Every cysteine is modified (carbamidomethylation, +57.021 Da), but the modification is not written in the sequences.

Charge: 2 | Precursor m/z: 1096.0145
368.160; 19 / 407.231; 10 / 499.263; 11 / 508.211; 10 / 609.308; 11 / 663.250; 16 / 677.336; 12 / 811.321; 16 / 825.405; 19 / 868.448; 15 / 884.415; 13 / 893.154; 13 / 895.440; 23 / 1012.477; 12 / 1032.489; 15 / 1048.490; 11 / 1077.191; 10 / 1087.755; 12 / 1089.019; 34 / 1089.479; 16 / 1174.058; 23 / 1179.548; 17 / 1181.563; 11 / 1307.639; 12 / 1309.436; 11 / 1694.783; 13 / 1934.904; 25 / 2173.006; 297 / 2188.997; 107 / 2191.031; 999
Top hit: QQQLEQEQFHAFEEMIR
Match probability: 90%
PTMs: none
Molecular formula: C95H143N27O31S
Error: -0.9 ppm
Explained intensity: 64%
Protein: STAM-binding protein (STAMBP, O95630)
Position in protein: 154-170
Taxon: Homo sapiens
Residues the ladder does not order: Q3-E7, A11-F12, E13-R17
What each peak is:
m/z 677.34: y5
m/z 895.44: y7
m/z 1032.49: y8
m/z 1179.55: y9
m/z 1307.64: y10
m/z 1934.90: y15
m/z 884.42: b7
m/z 1012.48: b8
m/z 368.16: b3-NH3
m/z 609.31: b5-H2O
m/z 2191.03: parent

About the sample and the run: The sample originates from Homo sapiens. Digestion of the proteins employed trypsin. Instrument used: timsTOF Pro. Processing: isotope clusters collapsed and converted to charge 1; other peaks left as measured.